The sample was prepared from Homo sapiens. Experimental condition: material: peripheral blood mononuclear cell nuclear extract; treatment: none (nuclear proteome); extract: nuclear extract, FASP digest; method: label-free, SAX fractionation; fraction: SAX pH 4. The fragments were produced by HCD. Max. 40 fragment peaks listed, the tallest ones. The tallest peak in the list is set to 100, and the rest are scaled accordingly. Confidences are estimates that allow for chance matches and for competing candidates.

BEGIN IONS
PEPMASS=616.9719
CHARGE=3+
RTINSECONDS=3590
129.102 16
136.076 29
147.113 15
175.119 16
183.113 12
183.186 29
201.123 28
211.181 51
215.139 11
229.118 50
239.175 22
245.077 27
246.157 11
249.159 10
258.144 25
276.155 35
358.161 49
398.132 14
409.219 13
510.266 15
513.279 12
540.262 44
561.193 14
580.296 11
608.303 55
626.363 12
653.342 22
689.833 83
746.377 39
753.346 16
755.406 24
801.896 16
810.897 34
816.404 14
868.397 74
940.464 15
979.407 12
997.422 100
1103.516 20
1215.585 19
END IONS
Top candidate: IDELYGGLQRPSEDEK (confidence 0.90)
Source protein: CLK4-associating serine/arginine rich protein (CLASRP, Q8N2M8)
Identified fragments: 129.102: y1-H2O+, 136.076: imm(Y), 147.113: y1+, 201.123: a2+, 229.118: b2+, 245.077: internal DE, 258.144: y2-H2O+, 276.155: y2+, 358.161: b3+, 608.303: y11++, 689.833: y12++, 746.377: y13++, 801.896: y14-H2O++, 810.897: y14++, 1215.585: y11+